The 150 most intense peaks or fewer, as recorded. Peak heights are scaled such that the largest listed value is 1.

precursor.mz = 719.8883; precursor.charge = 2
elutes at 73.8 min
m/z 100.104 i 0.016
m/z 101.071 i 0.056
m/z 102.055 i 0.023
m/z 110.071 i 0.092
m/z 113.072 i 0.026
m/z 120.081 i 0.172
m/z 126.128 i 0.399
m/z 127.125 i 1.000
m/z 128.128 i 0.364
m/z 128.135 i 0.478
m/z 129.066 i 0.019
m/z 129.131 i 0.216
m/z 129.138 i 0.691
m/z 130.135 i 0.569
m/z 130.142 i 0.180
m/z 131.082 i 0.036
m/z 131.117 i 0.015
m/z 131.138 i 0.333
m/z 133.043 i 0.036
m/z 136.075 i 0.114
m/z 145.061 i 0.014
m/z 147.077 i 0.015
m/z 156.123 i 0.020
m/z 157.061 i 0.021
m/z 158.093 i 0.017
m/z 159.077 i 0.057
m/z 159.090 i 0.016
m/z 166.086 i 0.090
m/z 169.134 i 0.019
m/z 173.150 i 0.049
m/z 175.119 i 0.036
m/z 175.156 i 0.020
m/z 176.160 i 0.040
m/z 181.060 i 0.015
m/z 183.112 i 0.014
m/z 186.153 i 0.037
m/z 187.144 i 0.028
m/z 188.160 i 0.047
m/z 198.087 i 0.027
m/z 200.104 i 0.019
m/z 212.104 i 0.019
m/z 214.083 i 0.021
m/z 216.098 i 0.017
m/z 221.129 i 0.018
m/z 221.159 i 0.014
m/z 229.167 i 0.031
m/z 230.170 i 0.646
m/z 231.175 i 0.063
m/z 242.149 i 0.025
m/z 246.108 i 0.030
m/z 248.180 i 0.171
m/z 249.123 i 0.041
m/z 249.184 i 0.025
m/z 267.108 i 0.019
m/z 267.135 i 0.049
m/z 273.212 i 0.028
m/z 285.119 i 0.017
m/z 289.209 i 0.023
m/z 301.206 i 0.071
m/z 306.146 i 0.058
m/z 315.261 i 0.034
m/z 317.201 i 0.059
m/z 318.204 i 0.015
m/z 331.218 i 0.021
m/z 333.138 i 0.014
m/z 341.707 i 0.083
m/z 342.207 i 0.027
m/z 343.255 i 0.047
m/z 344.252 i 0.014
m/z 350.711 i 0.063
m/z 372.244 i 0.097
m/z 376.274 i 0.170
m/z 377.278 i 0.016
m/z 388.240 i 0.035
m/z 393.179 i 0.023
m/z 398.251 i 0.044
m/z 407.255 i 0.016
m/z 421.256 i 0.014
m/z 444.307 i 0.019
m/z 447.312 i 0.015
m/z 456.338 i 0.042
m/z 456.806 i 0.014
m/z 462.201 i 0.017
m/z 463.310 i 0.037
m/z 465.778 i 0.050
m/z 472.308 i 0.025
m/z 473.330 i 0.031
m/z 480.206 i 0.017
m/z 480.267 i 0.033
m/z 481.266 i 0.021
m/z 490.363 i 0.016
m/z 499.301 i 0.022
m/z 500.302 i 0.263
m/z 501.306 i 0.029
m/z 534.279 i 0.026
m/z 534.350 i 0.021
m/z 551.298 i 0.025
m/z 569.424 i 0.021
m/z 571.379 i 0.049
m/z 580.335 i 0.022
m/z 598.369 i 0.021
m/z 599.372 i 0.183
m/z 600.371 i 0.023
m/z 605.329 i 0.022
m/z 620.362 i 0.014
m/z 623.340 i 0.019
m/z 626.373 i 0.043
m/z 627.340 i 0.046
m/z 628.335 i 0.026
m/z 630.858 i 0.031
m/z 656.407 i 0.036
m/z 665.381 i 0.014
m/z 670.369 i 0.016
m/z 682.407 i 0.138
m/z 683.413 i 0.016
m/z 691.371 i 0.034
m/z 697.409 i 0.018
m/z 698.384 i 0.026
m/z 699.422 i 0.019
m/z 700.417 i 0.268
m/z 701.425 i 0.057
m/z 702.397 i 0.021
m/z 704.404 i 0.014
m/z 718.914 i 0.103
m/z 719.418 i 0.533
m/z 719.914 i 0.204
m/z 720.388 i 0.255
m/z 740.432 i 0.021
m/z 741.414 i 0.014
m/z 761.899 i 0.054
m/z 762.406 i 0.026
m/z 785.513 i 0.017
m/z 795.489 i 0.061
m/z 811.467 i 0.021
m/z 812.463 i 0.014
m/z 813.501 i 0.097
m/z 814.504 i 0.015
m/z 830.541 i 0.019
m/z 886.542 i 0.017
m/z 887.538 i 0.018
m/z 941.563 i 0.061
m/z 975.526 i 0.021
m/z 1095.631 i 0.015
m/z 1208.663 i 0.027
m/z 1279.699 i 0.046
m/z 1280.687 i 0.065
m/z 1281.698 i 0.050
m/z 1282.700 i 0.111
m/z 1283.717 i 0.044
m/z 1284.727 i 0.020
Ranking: {"(tmt)-AAQVTIQSSGTF": "99%"}
Modifications: a TMT 6/10/11-plex tag on the N-terminus | Molecular formula: C60[13C]4H104N15[15N]O21 | Mass error: -3.2 ppm | Share of listed intensity explained: 61% | Protein: Alpha-2-macroglobulin (A2M, Q7SIH1) | Position in protein: 1312-1323 | Organism: Bos taurus | Neutral mass: 1437.762 Da | Cleavage: one end was not made by the enzyme
Fragment assignments:
101.07,Imm-Q
120.08,Imm-F
126.13,reporter
127.13,reporter
128.13,reporter
128.14,reporter
129.13,reporter
129.14,reporter
130.14,reporter
130.14,reporter
131.14,reporter
166.09,y1
230.17,tag ion
231.18,tag ion iso1
246.11,internal SGT
249.12,y2-H2O
267.14,y2
273.21,a1
301.21,b1
306.15,y3-H2O
333.14,internal SSGT
344.25,a2
372.24,b2
393.18,y4-H2O
472.31,a3
480.21,y5-H2O
500.30,b3
501.31,b3 iso1
571.38,a4
599.37,b4
600.37,b4 iso1
682.41,b5-H2O
683.41,b5-H2O iso1
700.42,b5
701.43,b5 iso1
795.49,b6-H2O
813.50,b6
814.50,b6 iso1
941.56,b7

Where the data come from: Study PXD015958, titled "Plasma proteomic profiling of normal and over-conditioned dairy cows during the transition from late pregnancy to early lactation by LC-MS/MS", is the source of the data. Taxon: Bos taurus. Sample conditions: strain: Holstein; material: blood plasma. Cleavage enzyme: trypsin. The data come from Q Exactive Plus.